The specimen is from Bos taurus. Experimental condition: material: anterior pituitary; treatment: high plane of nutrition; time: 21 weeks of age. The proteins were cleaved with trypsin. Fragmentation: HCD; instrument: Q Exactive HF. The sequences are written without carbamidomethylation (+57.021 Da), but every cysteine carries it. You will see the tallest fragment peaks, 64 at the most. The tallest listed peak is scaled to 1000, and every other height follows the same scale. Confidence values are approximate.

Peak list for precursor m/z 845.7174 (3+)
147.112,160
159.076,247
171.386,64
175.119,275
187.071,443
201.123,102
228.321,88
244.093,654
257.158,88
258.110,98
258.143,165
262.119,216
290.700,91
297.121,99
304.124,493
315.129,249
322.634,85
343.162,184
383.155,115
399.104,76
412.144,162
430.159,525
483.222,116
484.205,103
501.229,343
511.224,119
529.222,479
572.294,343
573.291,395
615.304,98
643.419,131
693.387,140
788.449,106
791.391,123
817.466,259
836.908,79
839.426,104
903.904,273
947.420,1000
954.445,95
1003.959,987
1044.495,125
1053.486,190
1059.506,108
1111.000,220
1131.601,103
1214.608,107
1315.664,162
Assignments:
- 175.119: y1
- 903.904: y16^2
- 947.420: y17^2
- 1003.959: y18^2
- 1053.486: y19^2
- 1111.000: y20^2
- 187.071: b2
- 315.129: b3
- 430.159: b4
- 529.222: b5
- 1044.495: y19-H2O^2
- 297.121: b3-H2O
- 412.144: b4-H2O
- 159.076: a2
- 501.229: a5
- 201.123: internal IS
- 244.093: internal QD
- 258.110: internal EQ
- 343.162: internal QDV
Candidate: GEQDVISDGEQVLECSQEGSGRR
Certainty: 0.90
Could also be: none
Chemical formula: C99H163N33O43S | Share of listed intensity explained: 61% | Backbone bonds with an ion: 7 of 22 | Measured neutral mass: 2534.130 Da | Residues the ladder does not order: G1-E2, D8-R22